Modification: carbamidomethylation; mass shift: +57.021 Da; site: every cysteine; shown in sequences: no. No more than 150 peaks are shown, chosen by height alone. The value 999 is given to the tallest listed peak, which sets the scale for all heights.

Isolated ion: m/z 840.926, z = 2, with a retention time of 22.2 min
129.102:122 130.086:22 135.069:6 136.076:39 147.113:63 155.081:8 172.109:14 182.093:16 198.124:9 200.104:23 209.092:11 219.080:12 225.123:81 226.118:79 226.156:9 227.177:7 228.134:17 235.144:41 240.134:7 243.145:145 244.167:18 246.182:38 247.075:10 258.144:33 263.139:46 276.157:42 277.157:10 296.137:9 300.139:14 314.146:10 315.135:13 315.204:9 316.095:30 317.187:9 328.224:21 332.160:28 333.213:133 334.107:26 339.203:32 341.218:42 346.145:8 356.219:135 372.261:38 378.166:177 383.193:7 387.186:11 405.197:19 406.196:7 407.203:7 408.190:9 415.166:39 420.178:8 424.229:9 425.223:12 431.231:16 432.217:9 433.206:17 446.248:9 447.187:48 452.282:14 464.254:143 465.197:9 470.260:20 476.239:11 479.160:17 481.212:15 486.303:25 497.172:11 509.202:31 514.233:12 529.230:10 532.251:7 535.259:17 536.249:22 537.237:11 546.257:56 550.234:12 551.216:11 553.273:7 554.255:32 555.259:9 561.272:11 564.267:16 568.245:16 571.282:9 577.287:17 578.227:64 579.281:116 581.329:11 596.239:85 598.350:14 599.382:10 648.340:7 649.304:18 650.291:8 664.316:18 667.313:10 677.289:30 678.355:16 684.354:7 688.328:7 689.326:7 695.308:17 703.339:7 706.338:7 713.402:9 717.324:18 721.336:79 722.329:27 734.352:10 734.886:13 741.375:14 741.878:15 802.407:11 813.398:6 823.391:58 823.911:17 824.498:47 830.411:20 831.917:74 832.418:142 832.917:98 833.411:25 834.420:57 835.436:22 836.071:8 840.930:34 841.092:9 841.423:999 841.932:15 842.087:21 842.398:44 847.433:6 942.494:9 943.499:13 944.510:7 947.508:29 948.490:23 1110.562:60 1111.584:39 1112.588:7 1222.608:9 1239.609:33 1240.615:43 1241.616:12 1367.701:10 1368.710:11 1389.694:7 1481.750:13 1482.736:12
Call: QANKEYLLGSTAEEK
Match probability: 99%
Also possible: n/a
Formula: C72H117N19O27; Calculated monoisotopic mass: 1679.8366 Da; Intensity explained: 27%; Bond coverage: 13 of 14; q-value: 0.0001; From protein: Eukaryotic translation elongation factor 1 epsilon-1 (EEF1E1, O43324); Protein positions: 54-68; Protein's organism: Homo sapiens; Neutral mass: 1679.837 Da; Order not fixed by the main ion series: Q1-A2
Assigned peaks:
m/z 832.418: precursor-NH3++
m/z 129.102: y1-H2O+
m/z 832.917: precursor-NH3++ isotope
m/z 721.336: y7+
m/z 831.917: precursor-H2O++
m/z 147.113: y1+
m/z 1110.562: y10+
m/z 834.420: y8+
m/z 1240.615: y11+ isotope
m/z 276.157: y2+
m/z 136.076: imm Y
m/z 840.930: precursor++
m/z 1239.609: y11+
m/z 258.144: y2-H2O+
m/z 554.255: b5-NH3+
m/z 947.508: y9+
m/z 200.104: b2+
m/z 130.086: y1-NH3+
m/z 830.411: b7-NH3+
m/z 405.197: y3+
m/z 717.324: b6-NH3+
m/z 664.316: y6+
m/z 577.287: y5+
m/z 182.093: b2-H2O+
m/z 741.878: y13++ isotope
m/z 741.375: y13++
m/z 172.109: a2+
m/z 1481.750: y13+
m/z 943.499: b8-NH3+
m/z 1241.616: y11+ 2nd isotope
m/z 425.223: b4-NH3+
m/z 387.186: y3-H2O+
m/z 476.239: y4+
m/z 1368.710: y12+ isotope
m/z 734.352: b6+
m/z 1367.701: y12+
m/z 277.157: y2+ isotope
m/z 314.146: b3+
m/z 555.259: b5-NH3+ isotope
m/z 942.494: b8-H2O+
m/z 296.137: b3-H2O+
m/z 571.282: b5+
m/z 1222.608: y11-NH3+
m/z 424.229: b4-H2O+
m/z 944.510: b8-NH3+ isotope
m/z 406.196: internal EYL
m/z 684.354: y12++
m/z 553.273: b5-H2O+
m/z 703.339: b13++
m/z 847.433: b7+

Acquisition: The sample originates from Homo sapiens. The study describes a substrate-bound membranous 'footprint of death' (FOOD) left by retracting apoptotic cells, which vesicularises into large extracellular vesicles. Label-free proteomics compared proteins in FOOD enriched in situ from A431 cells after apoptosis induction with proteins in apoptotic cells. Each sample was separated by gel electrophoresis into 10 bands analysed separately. Recorded for this sample: strain: A431; treatment: BH3-mimetic cocktail (ABT-737 plus S63845); dose: 2.5 µM ABT-737, 0.5 µM S63845. Digested with trypsin. Fragmentation by HCD; spectra measured on Orbitrap Eclipse.